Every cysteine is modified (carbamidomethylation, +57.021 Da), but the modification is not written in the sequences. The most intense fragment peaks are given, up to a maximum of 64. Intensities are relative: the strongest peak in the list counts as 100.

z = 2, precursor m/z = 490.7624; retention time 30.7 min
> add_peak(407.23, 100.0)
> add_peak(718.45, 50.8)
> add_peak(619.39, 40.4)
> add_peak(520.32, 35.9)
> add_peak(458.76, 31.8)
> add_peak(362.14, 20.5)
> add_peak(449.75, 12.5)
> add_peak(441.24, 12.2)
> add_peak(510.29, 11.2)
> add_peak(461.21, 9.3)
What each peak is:
407.23 y_3
520.32 y_4
619.39 y_5
718.45 y_6
362.14 b_3
461.21 b_4
510.29 b_5-CH4SO
458.76 parent-CH4SO++
Call: DM[Oxidation]VVLPYK
Probability: 99%
Runners-up: n/a
PTMs: oxidation on M2
Theoretical neutral mass: 979.5049 Da
Precursor error: +5.5 ppm
Explained intensity: 92%
Bond coverage: 4 of 7
Observed mass: 979.510 Da
Residues whose order the peaks leave open: D1-M2, P6-K8

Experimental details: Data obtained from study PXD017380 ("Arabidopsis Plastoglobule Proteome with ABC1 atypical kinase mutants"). Sample: Arabidopsis thaliana. Sample details: strain: Col-0; time: 2.5 weeks growth; medium: soil, 16 hour photoperiod. Protease used: trypsin. Run on Q Exactive.